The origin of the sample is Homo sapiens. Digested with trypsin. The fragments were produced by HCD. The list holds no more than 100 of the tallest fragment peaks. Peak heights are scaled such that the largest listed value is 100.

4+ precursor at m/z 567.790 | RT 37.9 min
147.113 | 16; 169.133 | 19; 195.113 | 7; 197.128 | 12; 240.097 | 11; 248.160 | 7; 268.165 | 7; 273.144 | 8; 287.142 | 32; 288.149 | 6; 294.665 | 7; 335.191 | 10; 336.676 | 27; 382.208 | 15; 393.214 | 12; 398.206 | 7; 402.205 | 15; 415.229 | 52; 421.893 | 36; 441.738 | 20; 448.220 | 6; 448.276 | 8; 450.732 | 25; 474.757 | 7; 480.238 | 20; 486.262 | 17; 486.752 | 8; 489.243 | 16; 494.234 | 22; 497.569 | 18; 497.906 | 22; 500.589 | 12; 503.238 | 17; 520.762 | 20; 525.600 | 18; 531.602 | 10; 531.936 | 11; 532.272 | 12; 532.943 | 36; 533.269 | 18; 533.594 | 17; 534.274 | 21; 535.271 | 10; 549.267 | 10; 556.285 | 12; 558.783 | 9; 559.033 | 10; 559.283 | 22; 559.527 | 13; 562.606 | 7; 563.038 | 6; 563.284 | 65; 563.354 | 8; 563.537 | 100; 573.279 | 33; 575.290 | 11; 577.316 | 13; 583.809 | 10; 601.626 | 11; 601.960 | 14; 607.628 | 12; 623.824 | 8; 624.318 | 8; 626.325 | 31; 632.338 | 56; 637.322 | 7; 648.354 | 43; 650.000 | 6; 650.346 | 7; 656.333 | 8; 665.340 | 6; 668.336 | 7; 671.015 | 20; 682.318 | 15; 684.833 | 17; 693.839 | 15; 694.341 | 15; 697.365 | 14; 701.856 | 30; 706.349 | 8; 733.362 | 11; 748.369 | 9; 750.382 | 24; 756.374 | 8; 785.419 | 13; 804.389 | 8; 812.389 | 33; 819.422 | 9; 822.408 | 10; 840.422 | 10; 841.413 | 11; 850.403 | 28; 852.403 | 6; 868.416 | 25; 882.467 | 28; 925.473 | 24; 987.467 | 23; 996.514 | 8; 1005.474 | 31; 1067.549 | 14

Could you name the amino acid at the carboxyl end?
Lysine (K).

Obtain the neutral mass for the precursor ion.
Mass (neutral) 2267.131 Da, computed as (m/z − 1.00728) × 4.

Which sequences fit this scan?
EQDQ[+0.9840]RPLHPVANPHAEISTK (confidence 90%) or EQ[+0.9840]DQRPLHPVANPHAEISTK (confidence 10%)
The site of the modification is ambiguous.

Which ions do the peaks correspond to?
ion	m/z
precursor-NH3^4	563.537
precursor-H2O^4	563.284
y(12)^2	632.338
y(6)	648.354
y(12)^3	421.893
b(8)	1005.474
b(7)-H2O	850.403
y(8)	882.467
b(7)	868.416
b(8)-H2O	987.467
b(8)-H2O^2	494.234
y(10)^2	534.274
y(8)^2	441.738
y(18)^3	671.015
internal-PV-CO	169.133
b(8)^2	503.238
b(12)-H2O^2	684.833
y(1)	147.113
internal-PVAN	382.208
b(12)^2 iso1	694.341
b(12)^2	693.839
y(10)	1067.549
y(5)	577.316
y(7)	785.419
y(7)^2	393.214
internal-PV	197.128
b(16)^3	607.628
b(2)-H2O	240.097
b(13)-H2O^2	733.362
y(11)-NH3^2	575.290
a(7)	840.422
y(11)^2	583.809
y(3)	335.191
y(9)	996.514
y(4)	448.276
y(12)-NH3^2	623.824
internal-PVA	268.165
y(17)^4	474.757
y(2)	248.160